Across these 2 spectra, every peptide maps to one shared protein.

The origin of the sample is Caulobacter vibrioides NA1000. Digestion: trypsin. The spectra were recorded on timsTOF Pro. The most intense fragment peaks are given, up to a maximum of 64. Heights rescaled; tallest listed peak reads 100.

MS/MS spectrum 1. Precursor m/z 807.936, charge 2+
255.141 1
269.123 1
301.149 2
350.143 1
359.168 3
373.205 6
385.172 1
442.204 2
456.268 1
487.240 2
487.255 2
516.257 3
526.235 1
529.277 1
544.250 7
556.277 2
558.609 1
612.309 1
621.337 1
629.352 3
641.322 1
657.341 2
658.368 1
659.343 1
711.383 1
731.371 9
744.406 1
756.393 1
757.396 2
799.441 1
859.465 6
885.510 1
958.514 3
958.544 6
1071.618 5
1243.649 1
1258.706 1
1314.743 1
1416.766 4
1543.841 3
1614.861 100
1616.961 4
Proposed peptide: AGATGWIVKPFNPEK (high, 99%)
Explained peaks: b4 = 301.15 | internal PFN = 359.17 | y3 = 373.21 | y4 = 487.26 | a6 = 516.26 | b6-H2O = 526.24 | b6 = 544.25 | y10 2+ = 629.35 | b7 = 657.34 | y6 = 731.37 | b8 = 756.39 | y7 = 859.47 | y8 = 958.54 | y9 = 1071.62 | y11 = 1314.74 | y14 = 1543.84 | parent = 1614.86

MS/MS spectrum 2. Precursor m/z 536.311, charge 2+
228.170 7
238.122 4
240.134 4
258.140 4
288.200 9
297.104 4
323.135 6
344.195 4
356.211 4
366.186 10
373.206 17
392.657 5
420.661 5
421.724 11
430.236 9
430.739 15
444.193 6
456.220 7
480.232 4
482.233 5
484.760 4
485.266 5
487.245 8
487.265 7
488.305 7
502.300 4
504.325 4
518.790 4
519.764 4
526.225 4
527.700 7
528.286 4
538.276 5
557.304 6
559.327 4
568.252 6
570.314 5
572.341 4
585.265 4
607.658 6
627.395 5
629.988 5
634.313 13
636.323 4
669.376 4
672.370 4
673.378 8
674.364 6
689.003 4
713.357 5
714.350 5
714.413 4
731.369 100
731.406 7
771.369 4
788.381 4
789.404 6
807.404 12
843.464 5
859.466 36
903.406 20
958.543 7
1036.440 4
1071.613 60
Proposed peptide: IVKPFNPEK (high, 99%)
Explained peaks: y2-H2O = 258.14 | y6 2+ = 366.19 | y3 = 373.21 | y7-NH3 2+ = 421.72 | y7 2+ = 430.24 | internal PFNP = 456.22 | y4 = 487.25 | internal KPFN = 487.27 | internal PFNPE = 585.27 | y5 = 634.31 | y6-H2O = 713.36 | y6-NH3 = 714.35 | y6 = 731.37 | y7 = 859.47 | y8 = 958.54 | parent = 1071.61

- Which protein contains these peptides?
  Chemotaxis receiver domain protein cheYI (cheYI, A0A0H3C4N9).

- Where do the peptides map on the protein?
  AGATGWIVKPFNPEK (97-111), IVKPFNPEK (103-111).

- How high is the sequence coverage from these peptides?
  15 of 121 residues covered (12%).